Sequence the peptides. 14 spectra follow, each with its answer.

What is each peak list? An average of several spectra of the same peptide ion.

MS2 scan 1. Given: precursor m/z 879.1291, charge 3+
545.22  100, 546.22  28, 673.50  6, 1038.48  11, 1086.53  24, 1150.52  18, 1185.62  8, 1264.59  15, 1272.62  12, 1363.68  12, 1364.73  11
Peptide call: VTWALTHNNLNVSVESVILPDGEK
Probability: 90%
Bond coverage: 6 of 23; Residues the ladder does not order: V1-L10, E15-L19, P20-K24
Annotated peaks: y5 at 545.22, y5 isotope at 546.22, b12-H2O++ at 673.50, y10 at 1086.53, b10 at 1150.52, y11 at 1185.62, b11 at 1264.59, y12 at 1272.62, b12 at 1363.68, b12 isotope at 1364.73

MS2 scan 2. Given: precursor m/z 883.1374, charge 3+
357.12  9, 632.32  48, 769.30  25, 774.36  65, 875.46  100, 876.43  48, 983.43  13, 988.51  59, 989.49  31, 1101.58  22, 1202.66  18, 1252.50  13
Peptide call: YLPEAENIDITWTLITAALSSVAR
Probability: 90%
Bond coverage: 6 of 23; Residues the ladder does not order: Y1-W12, L19-R24
Annotated peaks: b3-NH3 at 357.12, y6 at 632.32, y8 at 774.36, y9 at 875.46, y9 isotope at 876.43, y10 at 988.51, y10 isotope at 989.49, y11 at 1101.58, y12 at 1202.66

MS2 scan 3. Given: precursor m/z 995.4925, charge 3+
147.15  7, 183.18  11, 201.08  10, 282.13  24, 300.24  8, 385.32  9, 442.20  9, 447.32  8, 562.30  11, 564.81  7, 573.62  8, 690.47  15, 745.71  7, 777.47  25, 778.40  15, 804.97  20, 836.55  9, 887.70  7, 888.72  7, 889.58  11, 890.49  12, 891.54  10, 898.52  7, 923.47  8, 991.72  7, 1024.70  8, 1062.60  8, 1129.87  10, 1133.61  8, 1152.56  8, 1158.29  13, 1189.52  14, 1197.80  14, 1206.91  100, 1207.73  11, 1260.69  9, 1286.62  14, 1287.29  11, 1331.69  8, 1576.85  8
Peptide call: VTVIC(+57.02)PGPIETLQSSAAASSSQTHSAEQK
Probability: 99%
Bond coverage: 14 of 28; Residues the ladder does not order: V1-T2, P8-I9, E10-Q13, S15-A16, S19-H24, S25-Q28
Annotated peaks: y1 at 147.15, b2-H2O at 183.18, b2 at 201.08, b3-H2O or y5++ at 282.13, b3 at 300.24, a4 at 385.32, y5 at 562.30, y15++ at 745.71, y24+++ at 804.97, b18-H2O++ at 889.58, b18++ at 898.52, y20++ at 1024.70, y22++ at 1129.87, y23++ at 1158.29, y11 at 1189.52, y24-H2O++ at 1197.80, y24++ at 1206.91, y12 at 1260.69, y25++ at 1286.62, y13 at 1331.69, y16 at 1576.85

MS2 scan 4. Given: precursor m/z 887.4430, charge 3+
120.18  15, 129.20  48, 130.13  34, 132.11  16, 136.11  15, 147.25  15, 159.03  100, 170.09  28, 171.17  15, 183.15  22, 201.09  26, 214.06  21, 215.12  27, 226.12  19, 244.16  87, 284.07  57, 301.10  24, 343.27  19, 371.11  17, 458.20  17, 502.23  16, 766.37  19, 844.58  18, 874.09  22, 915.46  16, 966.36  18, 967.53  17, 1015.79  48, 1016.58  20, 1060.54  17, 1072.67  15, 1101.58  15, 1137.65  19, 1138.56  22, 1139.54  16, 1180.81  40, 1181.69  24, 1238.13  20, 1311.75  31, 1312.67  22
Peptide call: WNSENPWSGYKPISVAWTVDVPK
Probability: 99%
Bond coverage: 12 of 22; Residues the ladder does not order: W1-N2, S3-E4, P6-W7, S8-K11, P12-I13, S14-V15, W17-V19
Annotated peaks: y1-H2O at 129.20, immonium Y at 136.11, y1 at 147.25, immonium W at 159.03, y2-H2O at 226.12, y2 at 244.16, b2-NH3 at 284.07, b2 at 301.10, y3 at 343.27, b3-NH3 at 371.11, y4 at 458.20, y7 at 844.58, y16++ at 874.09, y8 at 915.46, y18++ at 1015.79, y19++ at 1072.67, y10 at 1101.58, y21++ at 1180.81, y12 at 1311.75, y12 isotope at 1312.67

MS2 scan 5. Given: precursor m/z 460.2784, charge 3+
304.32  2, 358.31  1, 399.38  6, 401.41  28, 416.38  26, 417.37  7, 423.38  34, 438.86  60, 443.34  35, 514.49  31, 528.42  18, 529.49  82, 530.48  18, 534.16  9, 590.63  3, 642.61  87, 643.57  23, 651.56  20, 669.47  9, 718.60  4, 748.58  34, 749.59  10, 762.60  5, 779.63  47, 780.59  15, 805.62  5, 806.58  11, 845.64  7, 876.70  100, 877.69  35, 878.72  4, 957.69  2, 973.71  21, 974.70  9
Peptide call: YIEPPHIILRK
Probability: 99%
Bond coverage: 6 of 10; Residues the ladder does not order: Y1-E3, L9-K11
Annotated peaks: y3-NH3 at 399.38, y3 at 416.38, y3 isotope at 417.37, y7++ at 438.86, y4 at 529.49, y4 isotope at 530.48, y5 at 642.61, y5 isotope at 643.57, y6-NH3 at 762.60, y6 at 779.63, y6 isotope at 780.59, y7 at 876.70, y7 isotope at 877.69, y8 at 973.71, y8 isotope at 974.70

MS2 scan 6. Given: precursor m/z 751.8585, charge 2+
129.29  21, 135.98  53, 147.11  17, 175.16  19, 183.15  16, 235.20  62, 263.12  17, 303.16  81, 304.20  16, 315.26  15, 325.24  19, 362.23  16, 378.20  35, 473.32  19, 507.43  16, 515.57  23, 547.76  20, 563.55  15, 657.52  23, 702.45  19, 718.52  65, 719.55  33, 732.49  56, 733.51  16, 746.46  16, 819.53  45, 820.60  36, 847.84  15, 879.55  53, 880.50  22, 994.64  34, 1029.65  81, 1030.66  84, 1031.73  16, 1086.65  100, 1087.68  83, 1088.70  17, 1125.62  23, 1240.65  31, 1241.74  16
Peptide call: VYDMDFGFGRPAK
Probability: 99%
Bond coverage: 8 of 12; Residues the ladder does not order: G7-R10, P11-A12
Annotated peaks: immonium Y at 135.98, y1 at 147.11, a2 at 235.20, b2 at 263.12, y3 at 315.26, b3 at 378.20, y10++ at 563.55, y12++ at 702.45, y7 at 732.49, y7 isotope at 733.51, y8 at 879.55, y8 isotope at 880.50, y9 at 994.64, y10 at 1125.62, y11 at 1240.65, y11 isotope at 1241.74

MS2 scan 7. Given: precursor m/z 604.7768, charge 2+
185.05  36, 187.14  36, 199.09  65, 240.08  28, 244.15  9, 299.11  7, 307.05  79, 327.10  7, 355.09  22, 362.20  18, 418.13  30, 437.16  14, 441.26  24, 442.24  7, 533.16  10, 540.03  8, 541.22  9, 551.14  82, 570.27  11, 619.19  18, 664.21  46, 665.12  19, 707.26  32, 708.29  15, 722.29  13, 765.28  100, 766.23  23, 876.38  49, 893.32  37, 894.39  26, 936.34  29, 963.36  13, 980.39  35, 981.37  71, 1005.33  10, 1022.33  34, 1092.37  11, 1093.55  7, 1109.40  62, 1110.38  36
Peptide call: VSEQTIDEC(+57.02)K
Probability: 99%
Bond coverage: 7 of 9; Residues the ladder does not order: D7-E8, C9-K10
Annotated peaks: b2 at 187.14, b3-NH3 at 299.11, y2 at 307.05, y3-H2O at 418.13, y4-H2O at 533.16, y4 at 551.14, y5 at 664.21, y5 isotope at 665.12, y6 at 765.28, y6 isotope at 766.23, y7 at 893.32, y7 isotope at 894.39, y8-NH3 at 1005.33, y8 at 1022.33, y9-NH3 at 1092.37, y9-NH3 isotope at 1093.55, y9 at 1109.40, y9 isotope at 1110.38

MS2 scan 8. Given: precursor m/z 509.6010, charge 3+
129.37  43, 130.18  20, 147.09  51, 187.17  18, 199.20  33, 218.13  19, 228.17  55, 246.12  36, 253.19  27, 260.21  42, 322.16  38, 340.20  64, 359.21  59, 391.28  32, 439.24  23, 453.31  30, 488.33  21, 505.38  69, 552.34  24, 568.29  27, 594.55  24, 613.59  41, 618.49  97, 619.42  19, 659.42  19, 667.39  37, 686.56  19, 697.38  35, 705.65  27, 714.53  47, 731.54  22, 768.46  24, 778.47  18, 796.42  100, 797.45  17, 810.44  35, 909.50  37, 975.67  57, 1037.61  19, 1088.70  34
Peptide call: VSDHIDEIINMIK
Probability: 99%
Bond coverage: 12 of 12; Residues the ladder does not order: none
Annotated peaks: y1 at 147.09, b2 at 187.17, y4++ at 253.19, y2 at 260.21, y3 at 391.28, b4 at 439.24, y8++ or y4-NH3 at 488.33, y4 at 505.38, b5 at 552.34, y10++ at 613.59, y5 at 618.49, y5 isotope at 619.42, b6 at 667.39, y12-H2O++ at 705.65, y12++ at 714.53, y6 at 731.54, a7 at 768.46, b7-H2O at 778.47, b7 at 796.42, b7 isotope at 797.45, b8 at 909.50, y8 at 975.67, y9 at 1088.70

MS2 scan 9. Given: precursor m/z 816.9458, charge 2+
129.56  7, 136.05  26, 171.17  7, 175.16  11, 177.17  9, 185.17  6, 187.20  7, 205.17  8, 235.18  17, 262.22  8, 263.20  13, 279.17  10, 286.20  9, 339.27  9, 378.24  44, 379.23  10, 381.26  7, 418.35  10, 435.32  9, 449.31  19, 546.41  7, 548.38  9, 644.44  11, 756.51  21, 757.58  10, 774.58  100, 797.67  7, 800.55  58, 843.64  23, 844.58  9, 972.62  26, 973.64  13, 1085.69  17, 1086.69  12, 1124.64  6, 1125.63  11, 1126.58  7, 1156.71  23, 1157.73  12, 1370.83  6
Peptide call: VYDVAIESPLQLASK
Probability: 99%
Bond coverage: 9 of 14; Residues the ladder does not order: V1-Y2, P9-L10, L12-K15
Annotated peaks: immonium Y at 136.05, a2 at 235.18, b2 at 263.20, b3 at 378.24, b3 isotope at 379.23, y4 at 418.35, a4 at 449.31, y5 at 546.41, b5 at 548.38, b6-NH3 at 644.44, y7 at 756.51, y7 isotope at 757.58, y8 at 843.64, y8 isotope at 844.58, y9 at 972.62, y9 isotope at 973.64, y10 at 1085.69, y10 isotope at 1086.69, y11 at 1156.71, y11 isotope at 1157.73, y13 at 1370.83

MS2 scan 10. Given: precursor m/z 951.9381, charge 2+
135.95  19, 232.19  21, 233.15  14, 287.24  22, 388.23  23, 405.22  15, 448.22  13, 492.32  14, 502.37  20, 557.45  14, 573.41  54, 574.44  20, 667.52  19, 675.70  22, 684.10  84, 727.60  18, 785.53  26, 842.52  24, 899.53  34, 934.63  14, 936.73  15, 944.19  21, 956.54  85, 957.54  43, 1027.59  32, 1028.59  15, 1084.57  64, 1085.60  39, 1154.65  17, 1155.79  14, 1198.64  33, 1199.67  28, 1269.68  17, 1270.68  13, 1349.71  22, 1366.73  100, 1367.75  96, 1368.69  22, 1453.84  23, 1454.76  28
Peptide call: YSAGASPANGAGGGPDANGVGR
Probability: 99%
Bond coverage: 14 of 21; Residues the ladder does not order: Y1-A5, P15-D16, G19-V20, G21-R22
Annotated peaks: y2 at 232.19, y4 at 388.23, y5 at 502.37, y6 at 573.41, y6 isotope at 574.44, y16++ at 684.10, y17++ at 727.60, y8 at 785.53, y9 at 842.52, y10 at 899.53, y11 at 956.54, y11 isotope at 957.54, y12 at 1027.59, y12 isotope at 1028.59, y13 at 1084.57, y13 isotope at 1085.60, y14 at 1198.64, y14 isotope at 1199.67, y15 at 1269.68, y15 isotope at 1270.68, y16-NH3 at 1349.71, y16 at 1366.73, y16 isotope at 1367.75, y17 at 1453.84

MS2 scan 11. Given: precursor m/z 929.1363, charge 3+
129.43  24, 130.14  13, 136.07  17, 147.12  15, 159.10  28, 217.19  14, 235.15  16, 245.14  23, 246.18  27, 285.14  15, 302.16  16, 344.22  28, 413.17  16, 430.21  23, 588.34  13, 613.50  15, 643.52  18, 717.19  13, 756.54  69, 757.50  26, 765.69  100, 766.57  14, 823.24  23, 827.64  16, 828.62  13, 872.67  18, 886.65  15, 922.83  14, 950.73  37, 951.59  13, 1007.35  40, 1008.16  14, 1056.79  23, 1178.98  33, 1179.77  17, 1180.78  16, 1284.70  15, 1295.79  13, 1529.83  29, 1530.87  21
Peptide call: WDQPFVLGVVDPHDSLSHPAGVADVK
Probability: 99%
Bond coverage: 14 of 25; Residues the ladder does not order: W1-D2, P4-F5, G8-V9, D14-H18, P19-A20, G21-D24
Annotated peaks: y1-NH3 at 130.14, y1 at 147.12, immonium W at 159.10, y2 at 246.18, b2-NH3 at 285.14, b2 at 302.16, y3-NH3 at 344.22, b3-NH3 at 413.17, b3 at 430.21, y6 at 588.34, y14++ at 717.19, y8 at 756.54, y8 isotope at 757.50, y15++ at 765.69, y16++ at 823.24, y17++ at 872.67, y19++ at 950.73, y20++ at 1007.35, y21++ at 1056.79, y23++ at 1178.98, y13 at 1295.79, y15 at 1529.83, y15 isotope at 1530.87

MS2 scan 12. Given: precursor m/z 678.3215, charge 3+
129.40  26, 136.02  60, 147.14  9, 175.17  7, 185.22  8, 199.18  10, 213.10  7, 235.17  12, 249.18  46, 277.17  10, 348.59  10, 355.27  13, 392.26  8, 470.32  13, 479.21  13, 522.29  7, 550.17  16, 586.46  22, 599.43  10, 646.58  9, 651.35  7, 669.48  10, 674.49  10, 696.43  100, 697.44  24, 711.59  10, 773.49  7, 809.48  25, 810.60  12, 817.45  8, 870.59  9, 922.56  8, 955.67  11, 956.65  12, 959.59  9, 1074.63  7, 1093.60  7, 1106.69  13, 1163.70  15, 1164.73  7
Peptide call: YIDSN(+0.98)FEGPSLLPEDHAK
Probability: 99%
Bond coverage: 12 of 17; Residues the ladder does not order: Y1-I2, N5-E7, P9-S10, H16-A17
Annotated peaks: immonium Y at 136.02, y1 at 147.14, a2 at 249.18, b2 at 277.17, y3 at 355.27, b3 at 392.26, y4 at 470.32, b4 at 479.21, y16+++ at 586.46, y5 at 599.43, b12++ at 669.48, y6 at 696.43, y6 isotope at 697.44, y13-H2O++ at 711.59, b14-H2O++ at 773.49, y7 at 809.48, y7 isotope at 810.60, y8 at 922.56, b10-H2O at 1093.60, y10 at 1106.69, y11 at 1163.70, y11 isotope at 1164.73

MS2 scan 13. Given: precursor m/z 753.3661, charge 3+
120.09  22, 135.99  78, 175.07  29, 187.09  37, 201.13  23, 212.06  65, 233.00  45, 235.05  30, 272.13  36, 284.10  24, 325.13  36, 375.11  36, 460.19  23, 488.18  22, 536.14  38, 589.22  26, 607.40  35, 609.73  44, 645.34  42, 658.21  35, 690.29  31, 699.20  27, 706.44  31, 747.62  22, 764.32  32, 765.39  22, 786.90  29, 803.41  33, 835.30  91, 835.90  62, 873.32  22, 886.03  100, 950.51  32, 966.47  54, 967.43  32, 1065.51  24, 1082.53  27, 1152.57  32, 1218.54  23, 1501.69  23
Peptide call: YPNITPAPDAHDYLNSSINR
Probability: 99%
Bond coverage: 12 of 19; Residues the ladder does not order: P2-N3, P8-D9, H11-D12, N15-N19
Annotated peaks: immonium Y at 135.99, y1 at 175.07, a2 at 233.00, b3 at 375.11, a4 at 460.19, b4 at 488.18, b5 or b11++ at 589.22, y10++ at 609.73, y11++ at 645.34, y6 at 690.29, y19+++ at 699.20, precursor-H2O+++ at 747.62, y14++ at 786.90, y7 at 803.41, y15++ at 835.30, y16++ at 886.03, y8 at 966.47, y8 isotope at 967.43, y10 at 1218.54, y13 at 1501.69

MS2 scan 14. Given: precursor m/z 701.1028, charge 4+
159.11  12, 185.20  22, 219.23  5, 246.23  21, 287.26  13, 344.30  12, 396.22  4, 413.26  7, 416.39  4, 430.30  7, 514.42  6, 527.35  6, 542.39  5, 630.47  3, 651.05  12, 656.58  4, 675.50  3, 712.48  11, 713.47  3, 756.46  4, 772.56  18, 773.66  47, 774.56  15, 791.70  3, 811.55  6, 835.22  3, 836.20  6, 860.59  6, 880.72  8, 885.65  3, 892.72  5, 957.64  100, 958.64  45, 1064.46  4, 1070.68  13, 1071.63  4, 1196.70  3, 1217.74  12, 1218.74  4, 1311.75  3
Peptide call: WDQPFVLGVVDPHDSLSHPAGVSDVK
Probability: 90%
Bond coverage: 9 of 25; Residues the ladder does not order: W1-Q3, F5-V9, V10-D11, P12-H13, S15-H18, A20-D24, V25-K26
Annotated peaks: immonium W at 159.11, y2 at 246.23, y3-NH3 at 344.30, b3-NH3 at 413.26, b4 at 527.35, y13++ at 656.58, y7 at 675.50, b6-NH3 at 756.46, y8 at 772.56, y15++ at 773.66, y23+++ at 791.70, y17++ at 880.72, y12 at 1196.70, y13 at 1311.75

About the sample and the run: Species of origin: Zea mays. Note that fragmentation was by HCD. The fragment scans are low resolution (about ±0.5 m/z).